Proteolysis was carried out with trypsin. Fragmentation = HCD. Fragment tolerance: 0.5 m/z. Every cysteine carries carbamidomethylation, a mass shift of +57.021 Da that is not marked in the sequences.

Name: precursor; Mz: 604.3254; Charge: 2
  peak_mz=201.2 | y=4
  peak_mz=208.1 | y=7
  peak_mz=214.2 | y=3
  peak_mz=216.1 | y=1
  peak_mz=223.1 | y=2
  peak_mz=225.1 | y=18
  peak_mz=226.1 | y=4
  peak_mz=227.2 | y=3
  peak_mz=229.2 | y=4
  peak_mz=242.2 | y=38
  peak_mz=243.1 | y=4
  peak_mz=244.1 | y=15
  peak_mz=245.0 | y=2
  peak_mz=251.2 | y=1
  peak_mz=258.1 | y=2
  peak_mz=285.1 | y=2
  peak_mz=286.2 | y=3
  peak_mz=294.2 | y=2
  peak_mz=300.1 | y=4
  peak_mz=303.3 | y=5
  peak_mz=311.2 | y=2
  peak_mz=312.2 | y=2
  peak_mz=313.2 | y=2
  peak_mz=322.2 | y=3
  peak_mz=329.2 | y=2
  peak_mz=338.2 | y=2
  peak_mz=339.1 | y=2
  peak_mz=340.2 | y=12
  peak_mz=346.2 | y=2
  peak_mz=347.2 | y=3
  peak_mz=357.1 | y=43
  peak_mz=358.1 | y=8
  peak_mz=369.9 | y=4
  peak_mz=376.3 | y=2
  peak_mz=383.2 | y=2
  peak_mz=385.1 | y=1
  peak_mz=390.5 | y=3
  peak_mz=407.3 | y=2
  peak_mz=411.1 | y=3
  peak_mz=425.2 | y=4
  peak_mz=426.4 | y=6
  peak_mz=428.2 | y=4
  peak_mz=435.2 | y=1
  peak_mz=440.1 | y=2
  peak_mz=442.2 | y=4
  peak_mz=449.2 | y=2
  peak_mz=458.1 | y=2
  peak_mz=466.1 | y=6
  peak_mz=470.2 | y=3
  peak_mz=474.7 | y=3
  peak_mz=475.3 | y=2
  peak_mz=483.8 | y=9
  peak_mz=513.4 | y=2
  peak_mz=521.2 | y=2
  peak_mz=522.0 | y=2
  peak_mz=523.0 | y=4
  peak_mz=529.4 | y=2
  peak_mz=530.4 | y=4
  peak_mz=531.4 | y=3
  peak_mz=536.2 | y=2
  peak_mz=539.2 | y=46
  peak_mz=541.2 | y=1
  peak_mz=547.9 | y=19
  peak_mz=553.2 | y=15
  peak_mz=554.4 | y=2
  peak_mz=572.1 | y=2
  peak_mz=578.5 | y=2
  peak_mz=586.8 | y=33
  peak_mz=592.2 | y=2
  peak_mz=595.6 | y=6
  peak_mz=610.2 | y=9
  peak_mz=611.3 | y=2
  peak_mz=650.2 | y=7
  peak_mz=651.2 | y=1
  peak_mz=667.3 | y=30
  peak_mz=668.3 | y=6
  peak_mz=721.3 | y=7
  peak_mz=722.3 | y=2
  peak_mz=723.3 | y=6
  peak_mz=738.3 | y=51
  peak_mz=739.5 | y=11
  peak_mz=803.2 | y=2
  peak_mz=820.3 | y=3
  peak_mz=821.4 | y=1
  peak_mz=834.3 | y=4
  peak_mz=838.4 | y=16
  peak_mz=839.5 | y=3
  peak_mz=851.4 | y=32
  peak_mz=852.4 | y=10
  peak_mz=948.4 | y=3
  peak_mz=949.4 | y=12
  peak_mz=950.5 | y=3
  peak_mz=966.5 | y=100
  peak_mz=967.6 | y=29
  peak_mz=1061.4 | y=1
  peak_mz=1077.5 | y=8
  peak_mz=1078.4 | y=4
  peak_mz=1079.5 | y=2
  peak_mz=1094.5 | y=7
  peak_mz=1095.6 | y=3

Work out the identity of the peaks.
  303.3 y2
  466.1 y3
  553.2 y4
  667.3 y5
  738.3 y6
  851.4 y7
  966.5 y8
  483.8 y8^2+
  1094.5 y9
  547.9 y9^2+
  242.2 b2
  357.1 b3
  470.2 b4
  286.2 y2-NH3
  536.2 y4-NH3
  650.2 y5-NH3
  721.3 y6-NH3
  948.4 y8-H2O
  949.4 y8-NH3
  1077.5 y9-NH3
  225.1 b2-NH3
  339.1 b3-H2O
  340.2 b3-NH3
  214.2 a2
  329.2 a3
  442.2 a4
  358.1 b3 iso1
  554.4 y4 iso1
  651.2 y5-NH3 iso1
  668.3 y5 iso1
  722.3 y6-NH3 iso1
  739.5 y6 iso1
  852.4 y7 iso1
  950.5 y8-NH3 iso1
  967.6 y8 iso1
  1078.4 y9-NH3 iso1
  1095.6 y9 iso1

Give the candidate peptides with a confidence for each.
  LQDLANSYRK [almost certain, 99%]

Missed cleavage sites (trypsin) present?
1: after R9.

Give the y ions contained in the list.
y2, y3, y4, y5, y6, y7, y8 and y9.

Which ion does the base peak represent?
The peak at m/z 966.5 is y8: the last 8 residues (DLANSYRK), charge 1+.

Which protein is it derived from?
Putative phosphoesterase YjcG (yjcG, O31629), residues 13 to 22.